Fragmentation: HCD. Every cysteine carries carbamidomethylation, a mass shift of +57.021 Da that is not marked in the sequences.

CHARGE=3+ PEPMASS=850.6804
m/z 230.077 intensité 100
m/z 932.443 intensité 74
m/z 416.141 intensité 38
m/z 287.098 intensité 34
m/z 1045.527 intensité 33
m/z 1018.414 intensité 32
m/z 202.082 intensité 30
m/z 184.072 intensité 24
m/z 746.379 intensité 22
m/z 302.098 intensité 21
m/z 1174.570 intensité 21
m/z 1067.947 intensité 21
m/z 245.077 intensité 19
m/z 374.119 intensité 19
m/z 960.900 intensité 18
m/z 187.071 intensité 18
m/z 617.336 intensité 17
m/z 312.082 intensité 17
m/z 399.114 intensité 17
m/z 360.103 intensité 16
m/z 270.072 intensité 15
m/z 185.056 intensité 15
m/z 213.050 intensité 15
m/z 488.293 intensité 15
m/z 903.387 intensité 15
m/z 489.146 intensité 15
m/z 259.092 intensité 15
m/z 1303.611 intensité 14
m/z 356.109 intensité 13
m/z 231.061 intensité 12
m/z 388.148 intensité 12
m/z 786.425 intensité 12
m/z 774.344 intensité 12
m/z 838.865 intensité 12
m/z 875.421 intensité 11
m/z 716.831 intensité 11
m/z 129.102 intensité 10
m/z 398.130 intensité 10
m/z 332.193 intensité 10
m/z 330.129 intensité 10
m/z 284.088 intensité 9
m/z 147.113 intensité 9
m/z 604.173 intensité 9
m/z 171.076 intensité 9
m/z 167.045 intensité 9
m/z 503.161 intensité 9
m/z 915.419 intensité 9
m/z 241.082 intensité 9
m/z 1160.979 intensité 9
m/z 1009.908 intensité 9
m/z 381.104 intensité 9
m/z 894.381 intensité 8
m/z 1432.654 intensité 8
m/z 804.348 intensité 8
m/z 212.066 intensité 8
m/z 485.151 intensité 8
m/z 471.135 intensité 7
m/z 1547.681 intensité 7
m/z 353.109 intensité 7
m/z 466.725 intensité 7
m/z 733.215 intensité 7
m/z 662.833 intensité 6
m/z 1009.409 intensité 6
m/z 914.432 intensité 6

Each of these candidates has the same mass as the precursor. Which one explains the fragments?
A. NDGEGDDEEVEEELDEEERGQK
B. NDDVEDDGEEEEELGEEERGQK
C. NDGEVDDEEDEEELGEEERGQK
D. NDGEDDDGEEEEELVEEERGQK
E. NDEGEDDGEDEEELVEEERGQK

NDGEVDDEEDEEELGEEERGQK (C).

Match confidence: secure
Ions assigned:
b2: 230.077
y8: 932.443
b4: 416.141
b3: 287.098
y9: 1045.527
y17^2: 1018.414
a2: 202.082
y6: 746.379
DGE internal: 302.098
y10: 1174.570
y18^2: 1067.947
DE internal: 245.077
DEE internal: 374.119
y16^2: 960.900
GE internal: 187.071
y5: 617.336
b4-NH3: 399.114
DDE internal: 360.103
b3-NH3: 270.072
b2-NH3: 213.050
y4: 488.293
y15^2: 903.387
DDEE internal: 489.146
EE internal: 259.092
y11: 1303.611
DEE-H2O internal: 356.109
DD internal: 231.061
a4: 388.148
y13^2: 774.344
y14^2: 838.865
y7: 875.421
y12^2: 716.831
y1-H2O: 129.102
b4-H2O: 398.130
y3: 332.193
VDD internal: 330.129
DGE-H2O internal: 284.088
y1: 147.113
EEDE internal: 503.161
y8-NH3: 915.419
EE-H2O internal: 241.082
y20^2: 1160.979
y17-NH3^2: 1009.908
y15-H2O^2: 894.381
y12: 1432.654
b2-H2O: 212.066
y13: 1547.681
y8^2: 466.725
y17-H2O^2: 1009.409
y8-H2O: 914.432